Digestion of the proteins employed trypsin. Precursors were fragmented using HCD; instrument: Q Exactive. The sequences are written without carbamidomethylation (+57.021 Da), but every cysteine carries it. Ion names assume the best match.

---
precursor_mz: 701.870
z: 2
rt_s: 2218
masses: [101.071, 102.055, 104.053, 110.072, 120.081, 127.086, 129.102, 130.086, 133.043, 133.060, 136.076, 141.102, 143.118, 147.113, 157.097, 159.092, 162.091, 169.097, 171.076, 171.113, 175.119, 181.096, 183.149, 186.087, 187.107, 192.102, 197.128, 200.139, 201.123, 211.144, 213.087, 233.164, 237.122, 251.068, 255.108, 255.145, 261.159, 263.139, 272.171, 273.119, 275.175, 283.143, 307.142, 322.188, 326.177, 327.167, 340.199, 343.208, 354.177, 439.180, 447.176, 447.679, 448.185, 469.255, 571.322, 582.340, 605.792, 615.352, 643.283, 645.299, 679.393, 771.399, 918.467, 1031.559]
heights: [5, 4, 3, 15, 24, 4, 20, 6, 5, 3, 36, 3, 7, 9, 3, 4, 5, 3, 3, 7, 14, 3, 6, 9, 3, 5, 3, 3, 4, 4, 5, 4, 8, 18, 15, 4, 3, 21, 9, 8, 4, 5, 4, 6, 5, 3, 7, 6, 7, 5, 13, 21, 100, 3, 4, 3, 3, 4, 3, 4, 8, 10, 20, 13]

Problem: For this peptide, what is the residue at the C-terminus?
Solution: Arginine [R].

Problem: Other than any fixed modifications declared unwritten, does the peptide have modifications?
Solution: None.

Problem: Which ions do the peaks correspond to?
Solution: 175.12 y1, 272.17 y2, 343.21 y3, 571.32 y5, 771.40 y7, 918.47 y8, 1031.56 y9, 186.09 b2, 273.12 b3, 255.15 y2-17, 255.11 b3-18, 354.18 b4-18, 102.06 Imm-E, 120.08 Imm-F

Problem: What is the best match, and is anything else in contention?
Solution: ANSVIFAEVEAPR, 99%